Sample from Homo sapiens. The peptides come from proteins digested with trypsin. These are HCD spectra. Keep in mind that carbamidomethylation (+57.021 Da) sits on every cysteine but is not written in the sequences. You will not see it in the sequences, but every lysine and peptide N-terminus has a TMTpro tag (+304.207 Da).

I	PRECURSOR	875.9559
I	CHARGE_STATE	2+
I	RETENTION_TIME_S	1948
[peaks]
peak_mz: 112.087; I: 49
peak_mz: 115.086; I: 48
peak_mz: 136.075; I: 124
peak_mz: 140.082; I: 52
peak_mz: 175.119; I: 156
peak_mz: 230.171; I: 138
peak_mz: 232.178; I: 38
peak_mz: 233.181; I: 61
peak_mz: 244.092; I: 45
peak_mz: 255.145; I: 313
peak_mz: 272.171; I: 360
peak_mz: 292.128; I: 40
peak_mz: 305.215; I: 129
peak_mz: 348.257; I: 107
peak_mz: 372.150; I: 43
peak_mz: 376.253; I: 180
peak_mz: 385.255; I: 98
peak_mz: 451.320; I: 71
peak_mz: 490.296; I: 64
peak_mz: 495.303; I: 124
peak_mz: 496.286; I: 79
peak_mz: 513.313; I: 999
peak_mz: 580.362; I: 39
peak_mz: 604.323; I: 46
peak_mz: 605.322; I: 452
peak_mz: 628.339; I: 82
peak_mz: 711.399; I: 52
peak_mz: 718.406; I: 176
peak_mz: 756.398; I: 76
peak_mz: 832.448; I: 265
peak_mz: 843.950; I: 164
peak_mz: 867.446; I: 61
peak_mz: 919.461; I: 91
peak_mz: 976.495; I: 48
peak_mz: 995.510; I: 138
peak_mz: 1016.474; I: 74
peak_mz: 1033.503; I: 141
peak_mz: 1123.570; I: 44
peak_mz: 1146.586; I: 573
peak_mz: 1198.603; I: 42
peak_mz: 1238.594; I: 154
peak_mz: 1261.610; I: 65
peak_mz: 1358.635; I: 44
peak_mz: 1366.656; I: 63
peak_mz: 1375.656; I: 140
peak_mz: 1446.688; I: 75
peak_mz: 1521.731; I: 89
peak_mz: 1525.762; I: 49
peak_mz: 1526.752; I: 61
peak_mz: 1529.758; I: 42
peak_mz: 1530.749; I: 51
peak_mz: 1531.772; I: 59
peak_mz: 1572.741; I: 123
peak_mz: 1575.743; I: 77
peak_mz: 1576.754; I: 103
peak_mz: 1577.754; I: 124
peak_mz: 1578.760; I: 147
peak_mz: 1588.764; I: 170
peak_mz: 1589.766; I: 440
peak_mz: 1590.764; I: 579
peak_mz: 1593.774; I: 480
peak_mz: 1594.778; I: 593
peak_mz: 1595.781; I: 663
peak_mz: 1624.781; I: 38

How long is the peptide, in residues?
Residues: 12.

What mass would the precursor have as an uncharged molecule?
The neutral mass is 1749.897 Da, from (m/z − 1.00728) × 2.

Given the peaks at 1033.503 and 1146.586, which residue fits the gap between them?
The interval measures 113.083 and matches leucine or isoleucine (L/I), residue mass 113.084.

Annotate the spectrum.
175.119	y1
272.171	y2
385.255	y3
513.313	y4
628.339	y5
756.398	y6
919.461	y7
1033.503	y8
1146.586	y9
1261.610	y10
1375.656	y11
376.253	b1
490.296	b2
605.322	b3
718.406	b4
832.448	b5
995.510	b6
1123.570	b7
1238.594	b8
1366.656	b9
255.145	y2-NH3
495.303	y4-H2O
496.286	y4-NH3
1016.474	y8-NH3
1358.635	y11-NH3
348.257	a1
867.446	p-NH3 2+
244.092	int(QD)
292.128	int(YQ)
372.150	int(QDQ)
112.087	R-NH3 immonium
136.075	Y immonium
305.215	intact tag

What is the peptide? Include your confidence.
ANDINYQDQIPR (secure, 99%)

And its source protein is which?
Protein fem-1 homolog B (FEM1B, Q9UK73), residues 607 to 618.

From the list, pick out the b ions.
b1, b2, b3, b4, b5, b6, b7, b8 and b9.

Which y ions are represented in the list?
y1, y2, y3, y4, y5, y6, y7, y8, y9, y10 and y11.

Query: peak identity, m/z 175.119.
The ion y1 gives the peak at m/z 175.119; it corresponds to the last residue (R), charge 1+.